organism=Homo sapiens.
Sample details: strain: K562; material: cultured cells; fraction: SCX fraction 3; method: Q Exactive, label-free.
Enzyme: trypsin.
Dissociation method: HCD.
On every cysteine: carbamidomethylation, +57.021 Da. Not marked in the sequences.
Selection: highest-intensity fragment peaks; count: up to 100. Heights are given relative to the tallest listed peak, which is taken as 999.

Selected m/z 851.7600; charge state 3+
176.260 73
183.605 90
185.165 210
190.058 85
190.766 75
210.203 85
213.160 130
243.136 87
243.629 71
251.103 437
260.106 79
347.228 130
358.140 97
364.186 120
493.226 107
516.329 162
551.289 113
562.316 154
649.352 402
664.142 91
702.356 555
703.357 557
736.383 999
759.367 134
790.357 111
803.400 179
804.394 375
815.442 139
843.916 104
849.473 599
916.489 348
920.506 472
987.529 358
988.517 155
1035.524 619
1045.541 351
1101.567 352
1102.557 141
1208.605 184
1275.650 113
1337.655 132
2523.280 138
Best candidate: VLFRPSDTANSSNQDALSSNTSLK at M+1
Assignment confidence: 0.90
Modifications: none
Monoisotopic mass: 2551.2514 Da
Share of listed intensity explained: 54%
Taxon: Homo sapiens
Neutral mass: 2552.258 Da (M+1 peak)
Peak labels:
y7	736.383
y10	1035.524
y8	849.473
y9	920.506
y6	649.352
b9	987.529
b10	1101.567
b8	916.489
a2	185.165
b4	516.329
y5	562.316
b7	815.442
b14(2+)	759.367
b2	213.160
y3	347.228
b10(2+)	551.289